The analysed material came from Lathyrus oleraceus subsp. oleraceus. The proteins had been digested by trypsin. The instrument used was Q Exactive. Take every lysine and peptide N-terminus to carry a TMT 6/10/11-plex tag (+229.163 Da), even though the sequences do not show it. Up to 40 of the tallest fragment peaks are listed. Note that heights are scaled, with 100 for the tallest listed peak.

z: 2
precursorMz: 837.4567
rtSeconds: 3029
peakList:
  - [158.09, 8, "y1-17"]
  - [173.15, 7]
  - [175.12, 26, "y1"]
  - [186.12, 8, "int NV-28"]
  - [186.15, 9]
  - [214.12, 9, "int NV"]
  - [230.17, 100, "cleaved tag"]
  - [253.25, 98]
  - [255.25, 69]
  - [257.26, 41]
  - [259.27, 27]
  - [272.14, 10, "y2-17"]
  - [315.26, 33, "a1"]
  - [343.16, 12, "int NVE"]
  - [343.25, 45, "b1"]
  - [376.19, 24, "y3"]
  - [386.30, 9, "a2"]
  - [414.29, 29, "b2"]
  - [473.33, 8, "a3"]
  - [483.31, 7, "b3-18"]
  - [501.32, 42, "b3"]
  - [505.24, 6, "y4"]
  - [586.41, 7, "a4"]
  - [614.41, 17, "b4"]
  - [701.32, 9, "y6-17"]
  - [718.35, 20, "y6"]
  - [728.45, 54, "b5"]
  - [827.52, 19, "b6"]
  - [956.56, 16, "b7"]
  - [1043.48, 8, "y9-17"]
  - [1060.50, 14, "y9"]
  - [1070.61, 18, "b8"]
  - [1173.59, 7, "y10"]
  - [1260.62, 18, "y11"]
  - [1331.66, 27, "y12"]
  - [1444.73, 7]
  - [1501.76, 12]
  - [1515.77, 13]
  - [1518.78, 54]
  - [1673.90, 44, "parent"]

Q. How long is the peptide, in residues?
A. 13 amino acid residues.

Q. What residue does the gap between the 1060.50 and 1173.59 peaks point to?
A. The residue matching the gap of 113.09 is leucine or isoleucine (L/I), residue mass 113.08.

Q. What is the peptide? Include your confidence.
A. LASINVENVESNR
Match probability: 0.99
Next best: n/a

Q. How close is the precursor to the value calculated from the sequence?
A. The expected m/z is 837.4546, making the error +2.5 ppm.

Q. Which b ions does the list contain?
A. b1, b2, b3, b4, b5, b6, b7 and b8.